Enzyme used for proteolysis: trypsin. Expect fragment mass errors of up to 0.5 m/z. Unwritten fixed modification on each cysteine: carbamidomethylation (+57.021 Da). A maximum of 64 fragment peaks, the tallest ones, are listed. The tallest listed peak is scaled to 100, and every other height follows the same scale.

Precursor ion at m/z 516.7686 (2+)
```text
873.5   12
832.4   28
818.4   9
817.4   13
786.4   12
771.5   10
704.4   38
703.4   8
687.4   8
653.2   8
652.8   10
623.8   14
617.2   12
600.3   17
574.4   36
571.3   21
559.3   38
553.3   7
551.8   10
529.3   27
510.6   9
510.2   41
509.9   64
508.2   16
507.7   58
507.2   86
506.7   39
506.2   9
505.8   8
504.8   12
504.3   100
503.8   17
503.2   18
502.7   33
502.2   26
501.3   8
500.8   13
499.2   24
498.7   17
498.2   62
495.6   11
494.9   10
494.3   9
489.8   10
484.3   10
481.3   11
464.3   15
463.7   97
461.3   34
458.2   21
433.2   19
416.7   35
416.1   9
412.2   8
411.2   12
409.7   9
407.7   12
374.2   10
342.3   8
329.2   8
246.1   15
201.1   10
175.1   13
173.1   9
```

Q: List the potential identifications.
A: SLQSIAEER
Certainty: secure
Close rivals: -

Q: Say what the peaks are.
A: 175.1 is y1+ +R, 433.2 is y3+ +EE, 504.3 is y4+ +A, 617.2 is y5+ +I, 704.4 is y6+ +S, 832.4 is y7+ +Q, 416.7 is y7++, 201.1 is b2+ +SL, 329.2 is b3+ +Q, 529.3 is b5+ +SI, 600.3 is b6+ +A, 687.4 is y6-NH3+, 173.1 is a2+, 507.7 is p-H2O++

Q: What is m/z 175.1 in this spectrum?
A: Identity of m/z 175.1: y1+ - the last residue (R), charge 1+.

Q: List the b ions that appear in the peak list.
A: b2, b3, b5 and b6.